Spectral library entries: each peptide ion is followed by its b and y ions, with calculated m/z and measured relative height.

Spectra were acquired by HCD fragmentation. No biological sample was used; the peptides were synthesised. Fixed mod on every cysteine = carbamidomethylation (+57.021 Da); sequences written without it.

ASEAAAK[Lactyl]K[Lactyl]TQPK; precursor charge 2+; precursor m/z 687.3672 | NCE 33
(147.113,245) = y1;
(159.076,243) = b2;
(244.166,852) = y2;
(288.119,551) = b3;
(359.156,311) = b4;
(372.224,151) = y3;
(430.193,146) = b5;
(437.256,72) = y6²⁺;
(472.774,88) = y7²⁺;
(473.272,501) = y4;
(501.230,41) = b6;
(508.293,21) = y8²⁺;
(673.388,723) = y5;
(873.504,768) = y6;
(944.541,999) = y7;
(1002.510,32) = b9;
(1015.578,729) = y8;
(1086.615,474) = y9;
(1215.658,60) = y10

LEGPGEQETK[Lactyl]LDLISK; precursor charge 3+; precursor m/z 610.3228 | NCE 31
(147.113,999) = y1;
(234.145,382) = y2;
(243.134,196) = b2;
(300.155,122) = b3;
(344.716,39) = y6²⁺;
(347.229,202) = y3;
(397.208,143) = b4;
(444.774,36) = y7²⁺;
(454.230,72) = b5;
(460.313,233) = y4;
(559.819,23) = y9²⁺;
(571.272,5) = b10²⁺;
(575.340,313) = y5;
(583.272,130) = b6;
(688.369,13) = y11²⁺;
(688.424,399) = y6;
(711.331,120) = b7;
(793.917,56) = y14²⁺;
(798.412,31) = b14²⁺;
(840.373,18) = b8;
(841.928,15) = b15²⁺;
(888.540,130) = y7;
(989.588,79) = y8;
(1118.630,47) = y9;
(1141.537,6) = b10

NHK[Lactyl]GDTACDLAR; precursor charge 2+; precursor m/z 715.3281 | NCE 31
(175.119,844) = y1;
(246.156,60) = y2;
(252.109,999) = b2;
(359.240,151) = y3;
(452.225,394) = b3;
(461.208,6) = y8²⁺;
(474.267,52) = y4;
(478.698,5) = b8²⁺;
(509.247,32) = b4;
(624.274,54) = b5;
(634.298,22) = y5;
(921.409,83) = y8;
(978.431,90) = y9

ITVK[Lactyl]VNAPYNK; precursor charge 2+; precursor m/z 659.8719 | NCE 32
(147.113,512) = y1;
(215.139,869) = b2;
(261.156,215) = y2;
(314.207,124) = b3;
(424.219,122) = y3;
(503.272,253) = y8²⁺;
(514.324,240) = b4;
(521.272,999) = y4;
(552.806,56) = y9²⁺;
(586.819,140) = b10²⁺;
(592.309,263) = y5;
(603.330,504) = y10²⁺;
(706.352,719) = y6;
(798.472,6) = b7;
(805.420,825) = y7;
(1005.536,649) = y8;
(1058.588,39) = b9;
(1104.605,319) = y9;
(1205.652,156) = y10

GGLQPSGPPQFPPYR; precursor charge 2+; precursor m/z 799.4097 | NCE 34
(175.119,313) = y1;
(228.134,410) = b3;
(356.193,44) = b4;
(435.235,70) = y3;
(501.264,124) = y8²⁺;
(532.288,284) = y4;
(621.817,92) = y11²⁺;
(679.356,82) = y5;
(791.405,44) = b9;
(904.468,82) = y7;
(1001.520,171) = y8;
(1058.542,153) = y9;
(1066.532,191) = b11;
(1145.574,105) = y10;
(1242.627,999) = y11

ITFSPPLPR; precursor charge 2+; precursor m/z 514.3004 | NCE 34
(175.119,434) = y1;
(215.139,327) = b2;
(241.658,40) = y4²⁺;
(272.172,110) = y2;
(290.184,516) = y5²⁺;
(482.309,295) = y4;
(579.361,926) = y5;
(666.393,618) = y6;
(813.462,999) = y7;
(914.509,400) = y8

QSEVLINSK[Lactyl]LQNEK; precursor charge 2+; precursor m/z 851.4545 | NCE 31
(147.113,396) = y1;
(216.098,190) = b2;
(276.155,127) = y2;
(345.140,490) = b3;
(390.198,375) = y3;
(444.209,398) = b4;
(518.257,375) = y4;
(557.293,172) = b5;
(573.312,63) = y9²⁺;
(631.341,131) = y5;
(679.388,107) = y11²⁺;
(784.420,81) = b7;
(787.425,93) = y13²⁺;
(871.452,158) = b8;
(918.489,296) = y7;
(1032.532,999) = y8;
(1145.616,462) = y9;
(1258.700,322) = y10;
(1357.769,33) = y11